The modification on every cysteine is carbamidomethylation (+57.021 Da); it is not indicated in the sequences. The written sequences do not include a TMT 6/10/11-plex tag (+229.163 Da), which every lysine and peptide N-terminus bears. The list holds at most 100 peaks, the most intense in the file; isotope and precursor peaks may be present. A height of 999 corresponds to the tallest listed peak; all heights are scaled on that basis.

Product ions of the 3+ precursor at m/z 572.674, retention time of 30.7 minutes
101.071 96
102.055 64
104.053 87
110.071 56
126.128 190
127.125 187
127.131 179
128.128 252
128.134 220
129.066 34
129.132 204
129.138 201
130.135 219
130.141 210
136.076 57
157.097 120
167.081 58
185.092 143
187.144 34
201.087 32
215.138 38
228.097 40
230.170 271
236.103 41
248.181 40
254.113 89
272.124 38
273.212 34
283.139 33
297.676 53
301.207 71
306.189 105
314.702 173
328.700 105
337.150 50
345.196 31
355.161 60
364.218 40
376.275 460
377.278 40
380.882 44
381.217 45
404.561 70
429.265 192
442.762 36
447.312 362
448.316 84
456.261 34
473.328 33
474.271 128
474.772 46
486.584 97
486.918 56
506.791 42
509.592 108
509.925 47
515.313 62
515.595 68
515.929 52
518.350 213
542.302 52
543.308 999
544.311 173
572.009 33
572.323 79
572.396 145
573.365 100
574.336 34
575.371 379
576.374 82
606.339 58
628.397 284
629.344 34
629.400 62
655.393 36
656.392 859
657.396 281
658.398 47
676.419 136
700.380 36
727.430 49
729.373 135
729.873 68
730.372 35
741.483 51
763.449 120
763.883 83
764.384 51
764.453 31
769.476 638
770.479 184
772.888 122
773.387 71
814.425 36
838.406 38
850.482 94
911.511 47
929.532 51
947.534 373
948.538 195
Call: AQNIIPSSTGAAK [0.99]
Chemical formula: C69[13C]8H132N18[15N]2O23; Calculated monoisotopic mass: 1714.9983 Da; Intensity explained: 75%; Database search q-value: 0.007; Source protein: Glyceraldehyde-3-phosphate dehydrogenase (D7RF64); Position in protein: 200-212; Neutral mass: 1715.000 Da
Annotation: 101.071 [imm. Q], 126.128 [reporter ion], 127.125 [reporter ion], 127.131 [reporter ion], 128.128 [reporter ion], 128.134 [reporter ion], 129.066 [internal GA], 129.132 [reporter ion], 129.138 [reporter ion], 130.135 [reporter ion], 130.141 [reporter ion], 157.097 [internal PS-CO], 167.081 [internal PS-H2O], 185.092 [internal PS], 230.170 [cleaved tag], 254.113 [internal PSS-H2O], 272.124 [internal PSS], 273.212 [a1], 301.207 [b1], 376.275 [y1], 377.278 [y1 13C], 429.265 [b2], 447.312 [y2], 448.316 [y2 13C], 474.271 [y8++], 474.772 [y8++ 13C], 515.313 [a3], 518.350 [y3], 543.308 [b3], 544.311 [b3 13C], 575.371 [y4], 576.374 [y4 13C], 628.397 [a4], 629.400 [a4 13C], 656.392 [b4], 657.396 [b4 13C], 658.398 [b4 13C2], 676.419 [y5], 741.483 [a5], 763.449 [y6], 764.453 [y6 13C], 769.476 [b5], 770.479 [b5 13C], 850.482 [y7], 929.532 [y8-H2O], 947.534 [y8], 948.538 [y8 13C]

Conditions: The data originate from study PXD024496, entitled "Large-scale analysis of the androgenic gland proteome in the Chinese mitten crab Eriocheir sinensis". Sample organism: Eriocheir sinensis. Recorded for this sample: material: androgenic gland. The enzyme used for digestion was trypsin. Instrument: Q Exactive HF, HCD.